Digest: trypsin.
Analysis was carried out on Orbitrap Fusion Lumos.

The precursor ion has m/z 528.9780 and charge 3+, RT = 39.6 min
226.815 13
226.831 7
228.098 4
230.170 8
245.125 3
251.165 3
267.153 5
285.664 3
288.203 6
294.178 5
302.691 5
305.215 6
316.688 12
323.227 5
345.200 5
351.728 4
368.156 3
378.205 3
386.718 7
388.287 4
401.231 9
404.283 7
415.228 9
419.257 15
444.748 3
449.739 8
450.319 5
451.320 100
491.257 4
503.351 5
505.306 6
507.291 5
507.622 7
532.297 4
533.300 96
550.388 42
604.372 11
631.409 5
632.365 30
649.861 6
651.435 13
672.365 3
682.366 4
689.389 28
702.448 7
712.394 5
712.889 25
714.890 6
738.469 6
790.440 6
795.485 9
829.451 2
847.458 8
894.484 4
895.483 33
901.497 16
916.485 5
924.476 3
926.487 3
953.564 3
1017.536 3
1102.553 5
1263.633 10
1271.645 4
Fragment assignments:
- 451.320: y1 +K(+304.21)
- 550.388: y2 +V
- 651.435: y3 +T
- 738.469: y4 +S
- 795.485: y5 +G
- 953.564: y7 +GT
- 419.257: b1 +(+304.21)-N
- 533.300: b2 +N
- 632.365: b3 +V
- 689.389: b4 +G
- 790.440: b5 +T
- 847.458: b6 +G
- 672.365: b4-NH3
- 829.451: b6-H2O
- 916.485: b7-H2O
- 1017.536: b8-H2O
- 505.306: a2
- 604.372: a3
- 305.215: cleaved tag
Leading candidate: (+304.21)-NNVGTGSTVK(+304.21) (secure)
Mods: a TMTpro tag on the N-terminus and a TMTpro tag on K10; Chemical formula: C55[13C]14H119N15[15N]4O22; Error: -0.4 ppm; Intensity explained: 56%; Observed mass: 1583.912 Da; Order taken from the database: none